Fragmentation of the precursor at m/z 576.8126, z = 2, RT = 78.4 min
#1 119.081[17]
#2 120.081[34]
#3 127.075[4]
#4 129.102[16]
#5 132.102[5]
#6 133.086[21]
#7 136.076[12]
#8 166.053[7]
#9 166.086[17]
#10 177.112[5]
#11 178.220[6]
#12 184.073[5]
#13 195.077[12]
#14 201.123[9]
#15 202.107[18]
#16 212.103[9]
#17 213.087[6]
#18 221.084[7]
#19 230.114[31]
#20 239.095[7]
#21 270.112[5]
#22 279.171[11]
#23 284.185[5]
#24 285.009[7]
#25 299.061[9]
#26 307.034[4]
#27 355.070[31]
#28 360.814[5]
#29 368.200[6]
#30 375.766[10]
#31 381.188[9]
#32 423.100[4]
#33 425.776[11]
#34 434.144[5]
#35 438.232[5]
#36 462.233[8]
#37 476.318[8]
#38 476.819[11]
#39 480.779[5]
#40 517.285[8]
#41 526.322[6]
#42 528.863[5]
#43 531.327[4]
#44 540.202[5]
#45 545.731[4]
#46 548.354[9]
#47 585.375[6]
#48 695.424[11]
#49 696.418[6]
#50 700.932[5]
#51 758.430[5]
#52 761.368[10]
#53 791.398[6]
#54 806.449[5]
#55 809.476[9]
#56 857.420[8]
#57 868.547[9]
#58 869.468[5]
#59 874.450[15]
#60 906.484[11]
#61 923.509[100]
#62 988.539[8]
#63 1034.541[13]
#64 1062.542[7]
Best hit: TQNNFRLLF
Chance of being right: 99%
Competing matches: none close
Modified residues: none
Calculated monoisotopic mass: 1151.6087 Da
Precursor error: +1.7 ppm
Intensity explained: 43%
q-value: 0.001
Source protein: Inter-alpha-trypsin inhibitor heavy chain H4 (ITIH4, Q14624)
Observed mass: 1151.611 Da
Residues whose order the peaks leave open: T1-Q2
Marked peaks: 166.086 is y1, 279.171 is y2, 548.354 is y4, 695.424 is y5, 923.509 is y7, 230.114 is b2, 761.368 is b6, 381.188 is b6++, 874.450 is b7, 531.327 is y4-NH3, 906.484 is y7-NH3, 1034.541 is y8-NH3, 212.103 is b2-H2O, 213.087 is b2-NH3, 857.420 is b7-NH3, 120.081 is imm F

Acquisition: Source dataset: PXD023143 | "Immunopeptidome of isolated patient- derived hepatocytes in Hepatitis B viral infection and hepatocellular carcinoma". The material is from Homo sapiens. Sample conditions: extract: HLA-I bound peptides (immunoprecipitation). Was there a digestion step? No, the peptides were measured without protease treatment. Instrument: Orbitrap Fusion Lumos; fragmentation: HCD.